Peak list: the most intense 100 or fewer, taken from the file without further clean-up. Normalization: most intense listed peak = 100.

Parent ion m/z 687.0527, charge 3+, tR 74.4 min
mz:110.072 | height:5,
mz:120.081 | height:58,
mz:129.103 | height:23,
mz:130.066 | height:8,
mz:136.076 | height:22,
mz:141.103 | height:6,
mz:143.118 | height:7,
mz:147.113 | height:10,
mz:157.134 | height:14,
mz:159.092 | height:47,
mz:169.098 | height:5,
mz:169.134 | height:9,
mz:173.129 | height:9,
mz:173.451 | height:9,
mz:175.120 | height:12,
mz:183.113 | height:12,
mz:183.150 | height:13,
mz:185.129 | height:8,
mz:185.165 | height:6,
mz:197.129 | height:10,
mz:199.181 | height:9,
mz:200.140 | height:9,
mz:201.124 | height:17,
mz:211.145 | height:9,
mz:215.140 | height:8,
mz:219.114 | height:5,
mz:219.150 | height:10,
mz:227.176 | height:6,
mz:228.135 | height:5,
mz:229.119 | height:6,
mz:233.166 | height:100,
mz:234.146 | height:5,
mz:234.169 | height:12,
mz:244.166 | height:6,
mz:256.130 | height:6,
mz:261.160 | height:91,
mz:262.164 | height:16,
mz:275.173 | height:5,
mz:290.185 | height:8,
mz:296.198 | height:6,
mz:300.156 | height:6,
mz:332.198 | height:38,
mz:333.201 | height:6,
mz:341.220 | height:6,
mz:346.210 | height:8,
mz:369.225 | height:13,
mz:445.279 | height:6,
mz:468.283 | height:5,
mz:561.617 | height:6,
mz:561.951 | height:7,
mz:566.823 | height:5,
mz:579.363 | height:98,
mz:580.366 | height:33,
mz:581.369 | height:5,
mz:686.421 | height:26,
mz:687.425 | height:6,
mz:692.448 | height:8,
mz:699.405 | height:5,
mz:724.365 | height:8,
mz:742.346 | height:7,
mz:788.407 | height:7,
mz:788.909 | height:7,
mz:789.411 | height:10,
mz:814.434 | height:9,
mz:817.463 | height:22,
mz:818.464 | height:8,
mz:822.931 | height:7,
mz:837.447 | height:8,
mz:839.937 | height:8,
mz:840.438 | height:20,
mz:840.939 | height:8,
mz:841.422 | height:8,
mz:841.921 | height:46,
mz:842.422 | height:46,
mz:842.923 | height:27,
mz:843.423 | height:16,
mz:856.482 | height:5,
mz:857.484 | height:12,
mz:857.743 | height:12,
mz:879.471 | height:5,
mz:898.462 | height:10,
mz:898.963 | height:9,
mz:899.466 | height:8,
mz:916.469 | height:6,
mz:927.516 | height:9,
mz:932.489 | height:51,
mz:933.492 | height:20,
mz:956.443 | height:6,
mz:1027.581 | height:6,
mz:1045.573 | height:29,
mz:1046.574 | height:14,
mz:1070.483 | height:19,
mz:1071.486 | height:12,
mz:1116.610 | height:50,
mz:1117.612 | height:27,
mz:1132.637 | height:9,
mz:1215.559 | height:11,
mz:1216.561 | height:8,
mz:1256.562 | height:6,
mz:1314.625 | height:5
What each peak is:
m/z 136.08: immonium Y
m/z 175.12: y1
m/z 566.82: y10^2+
m/z 724.37: y6
m/z 814.43: b8
m/z 837.45: y7
m/z 927.52: b9
m/z 1132.64: y10
Best candidate: TADKGDLIIPVVITVYADR
ID confidence: 90%
Modified residues: none | Theoretical neutral mass: 2058.1361 Da | Precursor error: +0.1 ppm | Intensity explained: 5% | Bonds covered: 5 of 18 | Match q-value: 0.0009 | Precursor neutral mass: 2058.136 Da | Stretches of unproven order: T1-I8, P10-V12, T14-D18

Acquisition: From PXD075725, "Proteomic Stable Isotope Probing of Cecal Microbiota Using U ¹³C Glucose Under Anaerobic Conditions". The sample: organism: mouse cecal microbiota; treatment: 100% U-13C glucose labelling; medium: deoxygenated M9 medium with 0.3 g/L sodium thioglycolate; setting: anaerobic incubation. Proteins were digested with trypsin. Acquisition details: instrument Orbitrap Fusion Lumos, fragmentation HCD.